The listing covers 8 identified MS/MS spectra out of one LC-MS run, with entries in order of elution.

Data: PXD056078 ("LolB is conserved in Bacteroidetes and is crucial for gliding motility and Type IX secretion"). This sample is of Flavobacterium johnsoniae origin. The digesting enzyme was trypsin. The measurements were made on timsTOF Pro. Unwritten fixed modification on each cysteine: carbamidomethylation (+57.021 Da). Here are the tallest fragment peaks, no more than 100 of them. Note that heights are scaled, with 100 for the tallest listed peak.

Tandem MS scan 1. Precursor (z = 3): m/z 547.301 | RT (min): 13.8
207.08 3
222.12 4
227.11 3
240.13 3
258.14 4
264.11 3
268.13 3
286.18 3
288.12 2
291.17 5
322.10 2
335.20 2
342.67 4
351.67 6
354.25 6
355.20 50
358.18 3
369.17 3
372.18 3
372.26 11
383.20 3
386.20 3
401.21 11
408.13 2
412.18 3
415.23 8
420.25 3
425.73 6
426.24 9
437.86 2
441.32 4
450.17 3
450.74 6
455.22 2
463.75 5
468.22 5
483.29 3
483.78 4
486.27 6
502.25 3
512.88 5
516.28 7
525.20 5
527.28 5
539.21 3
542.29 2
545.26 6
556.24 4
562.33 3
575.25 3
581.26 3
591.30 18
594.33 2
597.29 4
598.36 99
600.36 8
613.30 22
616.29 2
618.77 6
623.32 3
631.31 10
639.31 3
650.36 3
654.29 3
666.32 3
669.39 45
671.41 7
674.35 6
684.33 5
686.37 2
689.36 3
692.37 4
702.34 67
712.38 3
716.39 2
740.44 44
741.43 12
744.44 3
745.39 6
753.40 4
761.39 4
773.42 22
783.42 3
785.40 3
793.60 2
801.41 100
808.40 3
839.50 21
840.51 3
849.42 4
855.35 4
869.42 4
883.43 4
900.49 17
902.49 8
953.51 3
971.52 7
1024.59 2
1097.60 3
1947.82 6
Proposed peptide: KQSAESAVVAAPEKPK [90%]
PTMs: none; Source protein: Fjo17 (fjo17, Q8KRP1); Precursor neutral mass: 1638.881 Da
Ion assignments:
* 240.13 = b2-NH3
* 258.14 = EK internal
* 335.20 = y6++
* 342.67 = b7-H2O++
* 351.67 = b7++
* 354.25 = y3-H2O
* 355.20 = PEK internal
* 369.17 = AAPE internal
* 372.26 = y3
* 401.21 = b8++
* 415.23 = b4
* 420.25 = y8++
* 450.74 = b9++
* 483.29 = y4-H2O
* 486.27 = b10++
* 598.36 = y5
* 613.30 = b6-H2O
* 631.31 = b6
* 669.39 = y6
* 674.35 = a7
* 684.33 = b7-H2O
* 692.37 = y14++
* 702.34 = b7
* 740.44 = y7
* 773.42 = a8
* 801.41 = b8
* 839.50 = y8
* 900.49 = b9
* 953.51 = b10-H2O
* 971.52 = b10

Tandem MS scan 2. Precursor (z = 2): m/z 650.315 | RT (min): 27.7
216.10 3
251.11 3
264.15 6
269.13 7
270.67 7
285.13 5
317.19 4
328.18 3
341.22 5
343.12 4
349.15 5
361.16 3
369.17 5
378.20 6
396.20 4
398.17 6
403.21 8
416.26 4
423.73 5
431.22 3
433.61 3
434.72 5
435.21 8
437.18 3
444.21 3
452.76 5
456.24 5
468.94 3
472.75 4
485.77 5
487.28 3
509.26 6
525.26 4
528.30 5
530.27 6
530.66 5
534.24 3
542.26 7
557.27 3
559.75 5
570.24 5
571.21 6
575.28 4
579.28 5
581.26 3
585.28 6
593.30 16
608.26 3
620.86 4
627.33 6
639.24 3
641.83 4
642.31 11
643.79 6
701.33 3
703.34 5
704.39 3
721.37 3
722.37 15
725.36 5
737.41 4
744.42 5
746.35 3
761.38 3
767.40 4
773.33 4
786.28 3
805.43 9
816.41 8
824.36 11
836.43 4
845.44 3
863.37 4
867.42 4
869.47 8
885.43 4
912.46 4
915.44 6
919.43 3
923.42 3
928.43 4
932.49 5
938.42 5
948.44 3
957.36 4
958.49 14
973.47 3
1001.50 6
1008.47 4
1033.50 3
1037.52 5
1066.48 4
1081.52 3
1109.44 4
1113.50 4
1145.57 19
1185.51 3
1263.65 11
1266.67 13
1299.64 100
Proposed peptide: GPNYFKPDFSK [90%]
PTMs: none; Precursor neutral mass: 1298.615 Da
Ion assignments:
* 251.11 = b3-H2O
* 269.13 = b3
* 575.28 = y5-H2O
* 593.30 = y5
* 919.43 = b8
* 1145.57 = y9

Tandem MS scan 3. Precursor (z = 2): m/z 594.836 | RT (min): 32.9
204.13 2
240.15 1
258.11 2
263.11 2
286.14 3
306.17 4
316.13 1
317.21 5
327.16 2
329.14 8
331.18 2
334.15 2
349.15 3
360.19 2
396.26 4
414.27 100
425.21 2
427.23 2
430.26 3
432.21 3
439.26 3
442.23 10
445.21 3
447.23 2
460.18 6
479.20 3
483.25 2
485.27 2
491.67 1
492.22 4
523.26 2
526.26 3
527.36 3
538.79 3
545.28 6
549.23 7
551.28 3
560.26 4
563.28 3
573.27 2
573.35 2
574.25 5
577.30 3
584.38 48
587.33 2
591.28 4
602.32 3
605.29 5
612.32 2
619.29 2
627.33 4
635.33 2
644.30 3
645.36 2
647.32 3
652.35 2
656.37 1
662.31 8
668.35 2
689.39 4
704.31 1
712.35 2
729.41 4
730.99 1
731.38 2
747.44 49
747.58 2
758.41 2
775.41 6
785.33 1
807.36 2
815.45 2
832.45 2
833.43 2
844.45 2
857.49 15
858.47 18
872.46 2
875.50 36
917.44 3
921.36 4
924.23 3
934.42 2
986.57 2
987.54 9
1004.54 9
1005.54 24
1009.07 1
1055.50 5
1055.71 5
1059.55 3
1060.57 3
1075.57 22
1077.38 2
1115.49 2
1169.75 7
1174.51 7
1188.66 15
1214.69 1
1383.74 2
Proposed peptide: IAEQYGIPLGK [99%]
PTMs: none; Precursor neutral mass: 1187.657 Da
Ion assignments:
* 204.13 = y2
* 258.11 = EQ internal
* 317.21 = y3
* 329.14 = AEQ internal
* 349.15 = QYG internal
* 414.27 = y4
* 442.23 = b4
* 527.36 = y5
* 577.30 = a5
* 584.38 = y6
* 605.29 = b5
* 644.30 = b6-H2O
* 662.31 = b6
* 747.44 = y7
* 775.41 = b7
* 844.45 = a8
* 858.47 = y8-NH3
* 872.46 = b8
* 875.50 = y8
* 1004.54 = y9
* 1075.57 = y10
* 1188.66 = p

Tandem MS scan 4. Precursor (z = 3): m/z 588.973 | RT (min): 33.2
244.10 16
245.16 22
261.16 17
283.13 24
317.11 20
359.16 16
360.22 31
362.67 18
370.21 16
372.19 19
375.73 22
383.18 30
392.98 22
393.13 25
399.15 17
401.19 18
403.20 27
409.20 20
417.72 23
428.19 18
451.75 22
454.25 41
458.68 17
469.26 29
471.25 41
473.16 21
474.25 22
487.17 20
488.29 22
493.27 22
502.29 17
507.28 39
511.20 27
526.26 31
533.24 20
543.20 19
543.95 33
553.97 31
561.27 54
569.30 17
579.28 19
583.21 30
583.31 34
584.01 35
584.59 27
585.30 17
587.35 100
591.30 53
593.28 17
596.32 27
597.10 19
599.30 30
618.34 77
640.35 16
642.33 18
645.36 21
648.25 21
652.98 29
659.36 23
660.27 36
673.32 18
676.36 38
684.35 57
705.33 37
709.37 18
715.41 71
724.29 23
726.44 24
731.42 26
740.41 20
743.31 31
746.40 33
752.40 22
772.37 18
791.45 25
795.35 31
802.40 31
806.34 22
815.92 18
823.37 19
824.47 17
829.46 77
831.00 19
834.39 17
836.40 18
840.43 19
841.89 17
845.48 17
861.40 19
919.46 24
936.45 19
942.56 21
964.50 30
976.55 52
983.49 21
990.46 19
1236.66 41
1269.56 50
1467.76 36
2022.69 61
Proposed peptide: VLSNDMYINQVQVNK [99%]
PTMs: none; Source protein: Septal ring factor EnvC, activator of murein hydrolases AmiA and AmiB (SAMN05444388_101879, A0A1M5HIX9); Precursor neutral mass: 1763.897 Da
Ion assignments:
* 261.16 = y2
* 360.22 = y3
* 471.25 = y4-NH3
* 488.29 = y4
* 583.31 = p-NH3+++
* 587.35 = y5
* 715.41 = y6
* 806.34 = b7-NH3
* 823.37 = b7
* 829.46 = y7
* 936.45 = b8
* 942.56 = y8
* 1236.66 = y10

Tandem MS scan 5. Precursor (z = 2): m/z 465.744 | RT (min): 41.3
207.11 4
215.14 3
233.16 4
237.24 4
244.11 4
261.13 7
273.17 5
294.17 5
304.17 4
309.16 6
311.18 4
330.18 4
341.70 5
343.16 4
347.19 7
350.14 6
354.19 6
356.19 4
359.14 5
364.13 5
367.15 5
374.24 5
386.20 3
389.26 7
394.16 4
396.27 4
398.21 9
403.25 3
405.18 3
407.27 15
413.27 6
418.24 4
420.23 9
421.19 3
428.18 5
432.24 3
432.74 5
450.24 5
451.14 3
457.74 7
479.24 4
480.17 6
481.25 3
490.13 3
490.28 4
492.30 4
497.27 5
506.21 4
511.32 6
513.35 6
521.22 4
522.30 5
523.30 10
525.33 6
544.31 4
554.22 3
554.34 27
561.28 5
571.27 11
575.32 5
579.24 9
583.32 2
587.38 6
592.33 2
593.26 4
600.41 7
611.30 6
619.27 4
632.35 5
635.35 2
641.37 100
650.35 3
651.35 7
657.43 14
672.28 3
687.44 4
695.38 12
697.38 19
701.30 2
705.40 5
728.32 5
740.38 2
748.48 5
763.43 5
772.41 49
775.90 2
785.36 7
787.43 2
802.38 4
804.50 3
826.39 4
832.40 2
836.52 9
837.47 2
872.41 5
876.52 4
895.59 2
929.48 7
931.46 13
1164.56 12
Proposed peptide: GTMSFLFK [98%]
PTMs: none; Precursor neutral mass: 929.473 Da
Ion assignments:
* 359.14 = b4-H2O
* 407.27 = y3
* 479.24 = MSFL internal
* 506.21 = b5-H2O
* 554.34 = y4
* 641.37 = y5
* 772.41 = y6

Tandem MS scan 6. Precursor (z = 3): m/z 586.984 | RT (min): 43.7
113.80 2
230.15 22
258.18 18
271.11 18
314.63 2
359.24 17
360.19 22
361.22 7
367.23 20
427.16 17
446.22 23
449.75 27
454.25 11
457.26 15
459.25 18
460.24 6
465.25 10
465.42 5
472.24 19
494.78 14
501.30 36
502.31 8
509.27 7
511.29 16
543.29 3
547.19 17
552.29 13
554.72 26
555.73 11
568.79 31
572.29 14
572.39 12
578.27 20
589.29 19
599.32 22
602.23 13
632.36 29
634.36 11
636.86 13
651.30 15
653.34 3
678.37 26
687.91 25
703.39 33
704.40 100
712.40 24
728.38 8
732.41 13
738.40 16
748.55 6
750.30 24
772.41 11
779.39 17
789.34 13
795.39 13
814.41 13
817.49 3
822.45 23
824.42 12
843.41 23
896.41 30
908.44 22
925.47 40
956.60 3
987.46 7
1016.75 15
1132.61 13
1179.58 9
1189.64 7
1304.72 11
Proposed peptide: INNLATSQTLAMAALAR [90%]
PTMs: none; Precursor neutral mass: 1757.930 Da
Ion assignments:
* 359.24 = y3
* 509.27 = b5-NH3
* 632.36 = y6
* 703.39 = y7
* 824.42 = b8-H2O
* 925.47 = b9-H2O
* 1132.61 = y11
* 1304.72 = y13

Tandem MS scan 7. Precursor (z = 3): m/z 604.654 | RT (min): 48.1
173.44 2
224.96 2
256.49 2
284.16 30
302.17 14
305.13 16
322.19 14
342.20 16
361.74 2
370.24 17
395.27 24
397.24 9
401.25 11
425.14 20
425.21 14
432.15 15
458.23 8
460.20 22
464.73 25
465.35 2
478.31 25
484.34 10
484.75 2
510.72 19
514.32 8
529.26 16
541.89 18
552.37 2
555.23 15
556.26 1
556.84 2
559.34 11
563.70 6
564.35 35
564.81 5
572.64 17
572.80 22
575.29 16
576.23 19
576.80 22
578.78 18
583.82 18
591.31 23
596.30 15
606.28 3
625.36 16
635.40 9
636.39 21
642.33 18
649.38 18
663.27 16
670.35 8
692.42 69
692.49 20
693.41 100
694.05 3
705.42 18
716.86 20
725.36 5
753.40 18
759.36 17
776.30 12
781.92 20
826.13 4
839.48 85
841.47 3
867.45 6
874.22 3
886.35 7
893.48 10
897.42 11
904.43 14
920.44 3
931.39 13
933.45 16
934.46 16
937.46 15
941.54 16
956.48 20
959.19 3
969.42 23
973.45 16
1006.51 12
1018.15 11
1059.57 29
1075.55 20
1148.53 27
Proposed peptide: TTVVIENDTFGAILYR [90%]
PTMs: none; Source protein: Phosphatidylserine decarboxylase (SAMN05444388_105344, A0A1M7BAI2); Precursor neutral mass: 1810.940 Da
Ion assignments:
* 284.16 = b3-H2O
* 302.17 = b3
* 342.20 = VIE internal
* 401.25 = b4
* 514.32 = b5
* 564.35 = y4
* 576.80 = y10-NH3++
* 625.36 = b6-H2O
* 635.40 = y5
* 692.42 = y6
* 839.48 = y7
* 956.48 = b9-NH3

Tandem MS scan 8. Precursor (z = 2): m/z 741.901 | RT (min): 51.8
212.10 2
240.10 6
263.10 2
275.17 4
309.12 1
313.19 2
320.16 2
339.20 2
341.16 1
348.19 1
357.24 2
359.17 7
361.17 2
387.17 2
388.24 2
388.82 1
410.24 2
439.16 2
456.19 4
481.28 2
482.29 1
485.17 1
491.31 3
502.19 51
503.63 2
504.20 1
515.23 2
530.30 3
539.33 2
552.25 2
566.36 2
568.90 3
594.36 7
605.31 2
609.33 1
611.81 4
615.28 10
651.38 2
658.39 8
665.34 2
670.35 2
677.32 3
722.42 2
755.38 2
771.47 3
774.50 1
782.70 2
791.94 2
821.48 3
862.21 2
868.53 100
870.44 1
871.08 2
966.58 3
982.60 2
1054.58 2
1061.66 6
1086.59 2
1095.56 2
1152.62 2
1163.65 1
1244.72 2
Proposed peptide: [Gln->pyro-Glu]-QQFDIPIQAAIGAK [99%]
PTMs: cyclisation to pyroglutamate on the N-terminus; Source protein: Elongation factor 4 (lepA, A5FLU8); Precursor neutral mass: 1481.787 Da
Ion assignments:
* 212.10 = a2
* 240.10 = b2
* 263.10 = FD internal
* 275.17 = y3
* 313.19 = IQA internal
* 339.20 = PIQ internal
* 359.17 = a3
* 387.17 = b3
* 410.24 = PIQA internal
* 481.28 = PIQAA internal
* 485.17 = b4-NH3
* 491.31 = y10++
* 502.19 = b4
* 615.28 = b5
* 658.39 = y7
* 771.47 = y8
* 868.53 = y9
* 1095.56 = b10